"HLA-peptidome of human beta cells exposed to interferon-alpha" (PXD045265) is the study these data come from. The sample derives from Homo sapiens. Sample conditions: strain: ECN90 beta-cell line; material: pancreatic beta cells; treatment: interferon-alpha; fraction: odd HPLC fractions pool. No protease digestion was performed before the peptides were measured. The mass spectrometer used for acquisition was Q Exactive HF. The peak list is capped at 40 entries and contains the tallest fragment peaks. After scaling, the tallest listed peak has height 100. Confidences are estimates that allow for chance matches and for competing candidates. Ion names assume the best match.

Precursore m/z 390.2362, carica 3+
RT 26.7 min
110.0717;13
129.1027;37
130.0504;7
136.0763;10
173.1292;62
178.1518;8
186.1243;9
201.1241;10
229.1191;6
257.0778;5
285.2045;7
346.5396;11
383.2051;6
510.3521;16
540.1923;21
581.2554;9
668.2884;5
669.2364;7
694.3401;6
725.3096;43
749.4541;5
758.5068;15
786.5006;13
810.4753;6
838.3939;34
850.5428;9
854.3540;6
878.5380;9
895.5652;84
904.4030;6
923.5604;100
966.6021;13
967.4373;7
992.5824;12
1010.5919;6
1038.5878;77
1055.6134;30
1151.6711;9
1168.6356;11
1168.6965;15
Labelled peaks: 110.0717 -> immonium H, 136.0763 -> immonium Y, 229.1191 -> y2-NH3, 285.2045 -> b2, 383.2051 -> y3, 510.3521 -> b4, 758.5068 -> a6, 786.5006 -> b6, 895.5652 -> a7, 923.5604 -> b7, 1168.6965 -> prec
Proposed sequence: RKPKYIHNL
Confidence: confident, 99%
Other possibilities: none
Chemical formula: C54H89N17O12
Theoretical neutral mass: 1167.6877 Da
Intensity explained: 37%
Source protein: Nuclear speckle splicing regulatory protein 1 (NSRP1, Q9H0G5)
Position in protein: 99-107
Species: Homo sapiens
Precursor neutral mass: 1167.687 Da
Residues whose order the peaks leave open: R1-K2, P3-K4, Y5-I6, N8-L9